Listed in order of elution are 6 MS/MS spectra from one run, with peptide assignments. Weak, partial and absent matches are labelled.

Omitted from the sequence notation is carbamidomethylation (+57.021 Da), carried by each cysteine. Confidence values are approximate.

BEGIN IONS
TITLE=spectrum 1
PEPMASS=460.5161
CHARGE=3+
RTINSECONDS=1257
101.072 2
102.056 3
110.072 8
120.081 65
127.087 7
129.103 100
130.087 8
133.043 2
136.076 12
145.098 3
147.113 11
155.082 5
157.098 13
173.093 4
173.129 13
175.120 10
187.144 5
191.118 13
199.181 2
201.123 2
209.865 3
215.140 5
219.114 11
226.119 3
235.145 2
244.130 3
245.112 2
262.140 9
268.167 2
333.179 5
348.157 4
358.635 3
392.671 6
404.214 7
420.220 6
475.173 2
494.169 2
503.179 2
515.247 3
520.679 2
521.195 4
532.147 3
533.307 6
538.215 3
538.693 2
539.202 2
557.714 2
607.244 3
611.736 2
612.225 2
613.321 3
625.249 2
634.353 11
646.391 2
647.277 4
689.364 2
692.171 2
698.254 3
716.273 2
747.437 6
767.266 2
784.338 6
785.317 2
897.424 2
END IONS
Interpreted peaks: nothing assigned
Suggested sequence: unassigned

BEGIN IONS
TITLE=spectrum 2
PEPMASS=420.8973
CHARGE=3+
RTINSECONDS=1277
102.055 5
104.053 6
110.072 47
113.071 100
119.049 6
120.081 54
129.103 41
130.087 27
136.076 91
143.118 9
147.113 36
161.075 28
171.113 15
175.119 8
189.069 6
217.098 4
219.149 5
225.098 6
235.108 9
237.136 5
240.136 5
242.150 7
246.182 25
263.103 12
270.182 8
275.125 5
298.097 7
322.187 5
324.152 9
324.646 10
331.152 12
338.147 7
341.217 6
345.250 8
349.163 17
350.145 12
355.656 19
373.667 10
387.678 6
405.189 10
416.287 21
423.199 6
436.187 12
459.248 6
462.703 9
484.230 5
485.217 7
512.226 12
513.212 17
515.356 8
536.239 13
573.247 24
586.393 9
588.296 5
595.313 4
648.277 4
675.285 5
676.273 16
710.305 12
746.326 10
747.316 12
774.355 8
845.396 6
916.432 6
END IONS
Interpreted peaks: 147.11 -> y1+, 246.18 -> y2+, 345.25 -> y3+, 416.29 -> y4+, 515.36 -> y5+, 586.39 -> y6+, 349.16 -> b3+, 512.23 -> b4+, 675.29 -> b5+, 338.15 -> b5++, 746.33 -> b6+, 373.67 -> b6++, 845.40 -> b7+, 423.20 -> b7++, 916.43 -> b8+, 129.10 -> y1-H2O+, 130.09 -> y1-NH3+, 331.15 -> b3-H2O+, 484.23 -> a4+, 242.15 -> internal AVA, 270.18 -> internal VAV, 341.22 -> internal AVAV, 110.07 -> imm H, 136.08 -> imm Y
Suggested sequence: QT(-18.01)HYYAVAVVK [0.70]

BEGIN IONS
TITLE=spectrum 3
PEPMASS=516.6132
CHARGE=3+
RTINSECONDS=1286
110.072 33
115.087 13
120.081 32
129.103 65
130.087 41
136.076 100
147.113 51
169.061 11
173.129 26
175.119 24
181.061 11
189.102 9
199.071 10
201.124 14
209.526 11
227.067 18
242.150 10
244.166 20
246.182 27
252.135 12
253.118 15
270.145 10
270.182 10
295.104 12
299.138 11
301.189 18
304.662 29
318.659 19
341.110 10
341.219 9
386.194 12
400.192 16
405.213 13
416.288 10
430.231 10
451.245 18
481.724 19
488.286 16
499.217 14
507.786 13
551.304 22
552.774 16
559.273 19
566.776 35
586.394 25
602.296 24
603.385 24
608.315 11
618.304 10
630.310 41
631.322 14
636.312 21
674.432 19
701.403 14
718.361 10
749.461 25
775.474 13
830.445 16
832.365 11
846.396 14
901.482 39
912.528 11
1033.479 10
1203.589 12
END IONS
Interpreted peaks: 147.11 -> y1+, 246.18 -> y2+, 173.13 -> y3++, 416.29 -> y4+, 586.39 -> y6+, 749.46 -> y7+, 912.53 -> y8+, 270.15 -> b2+, 636.31 -> b5+, 318.66 -> b5++, 400.19 -> b6++, 481.72 -> b7++, 1033.48 -> b8+, 566.78 -> b9++, 1203.59 -> b10+, 602.30 -> b10++, 129.10 -> y1-H2O+, 130.09 -> y1-NH3+, 252.14 -> b2-H2O+, 253.12 -> b2-NH3+, 618.30 -> b5-H2O+, 242.15 -> a2+, 608.32 -> a5+, 270.18 -> internal VAV, 341.22 -> internal AVAV, 405.21 -> internal YAVA, 110.07 -> imm H, 136.08 -> imm Y
Suggested sequence: (+26.02)-DKQTHYYAVAVVK [0.80]

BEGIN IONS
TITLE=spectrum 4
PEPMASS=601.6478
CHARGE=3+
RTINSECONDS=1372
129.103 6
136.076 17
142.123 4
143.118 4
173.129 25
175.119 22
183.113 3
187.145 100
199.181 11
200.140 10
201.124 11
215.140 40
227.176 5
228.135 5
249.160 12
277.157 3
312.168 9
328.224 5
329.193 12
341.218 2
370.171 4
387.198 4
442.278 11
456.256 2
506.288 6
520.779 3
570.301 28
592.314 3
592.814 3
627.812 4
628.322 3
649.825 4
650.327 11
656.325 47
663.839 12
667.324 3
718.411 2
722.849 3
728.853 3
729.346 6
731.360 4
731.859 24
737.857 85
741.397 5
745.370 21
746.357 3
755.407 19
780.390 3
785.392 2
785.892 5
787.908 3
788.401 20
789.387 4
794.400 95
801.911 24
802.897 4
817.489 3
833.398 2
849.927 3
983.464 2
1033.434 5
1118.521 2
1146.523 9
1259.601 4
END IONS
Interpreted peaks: nothing assigned
Suggested sequence: unassigned

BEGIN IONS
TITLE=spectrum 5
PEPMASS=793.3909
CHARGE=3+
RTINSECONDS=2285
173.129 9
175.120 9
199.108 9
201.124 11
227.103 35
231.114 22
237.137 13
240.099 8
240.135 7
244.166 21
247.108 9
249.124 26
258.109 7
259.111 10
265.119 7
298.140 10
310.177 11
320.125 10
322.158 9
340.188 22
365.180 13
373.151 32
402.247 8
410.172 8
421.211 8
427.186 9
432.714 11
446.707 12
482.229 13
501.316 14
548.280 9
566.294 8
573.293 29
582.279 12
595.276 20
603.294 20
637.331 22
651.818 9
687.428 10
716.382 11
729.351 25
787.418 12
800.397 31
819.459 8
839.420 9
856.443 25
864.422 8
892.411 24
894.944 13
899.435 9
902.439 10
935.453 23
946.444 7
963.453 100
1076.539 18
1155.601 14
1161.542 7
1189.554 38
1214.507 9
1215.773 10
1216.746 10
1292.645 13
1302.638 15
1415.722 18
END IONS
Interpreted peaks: 310.18 -> y2+, 566.29 -> y4+, 637.33 -> y5+, 800.40 -> y6+, 1076.54 -> y8+, 322.16 -> b2+, 582.28 -> b4+, 729.35 -> b5+, 365.18 -> b5++, 892.41 -> b6+, 446.71 -> b6++, 963.45 -> b7+, 482.23 -> b7++, 1189.55 -> b9+, 595.28 -> b9++, 1302.64 -> b10+, 651.82 -> b10++, 1415.72 -> b11+, 421.21 -> y3-NH3+, 548.28 -> y4-H2O+, 946.44 -> y7-NH3+, 864.42 -> a6+, 935.45 -> a7+, 199.11 -> internal PE-CO, 227.10 -> internal PE, 298.14 -> internal APE, 340.19 -> internal PEL
Suggested sequence: (+27.99)-RHPYFYAPELLYYAQQYK [0.85]
Monoisotopic mass: 2377.1532 Da
Backbone bonds with an ion: 12 of 17

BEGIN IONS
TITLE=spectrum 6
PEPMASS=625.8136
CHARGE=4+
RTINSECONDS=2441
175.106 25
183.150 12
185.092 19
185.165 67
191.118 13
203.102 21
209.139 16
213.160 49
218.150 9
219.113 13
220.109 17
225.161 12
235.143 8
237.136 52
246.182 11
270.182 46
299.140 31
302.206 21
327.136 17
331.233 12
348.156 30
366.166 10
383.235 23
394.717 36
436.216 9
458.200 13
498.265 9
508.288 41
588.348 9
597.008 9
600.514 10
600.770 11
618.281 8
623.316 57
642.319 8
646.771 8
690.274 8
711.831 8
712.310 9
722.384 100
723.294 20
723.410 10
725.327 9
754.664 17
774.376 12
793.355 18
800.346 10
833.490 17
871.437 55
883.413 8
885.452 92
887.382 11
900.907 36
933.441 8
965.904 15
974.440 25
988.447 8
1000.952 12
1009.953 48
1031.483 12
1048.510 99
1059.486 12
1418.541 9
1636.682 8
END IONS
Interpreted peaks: nothing assigned
Suggested sequence: not identified

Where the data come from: In terms of species, the sample is from Ursus arctos arctos. The sample: material: blood plasma (EDTA); extract: 50K MWCO filter permeate. Proteins were subjected to digestion with trypsin. Note that the data were acquired on Q Exactive HF with HCD fragmentation.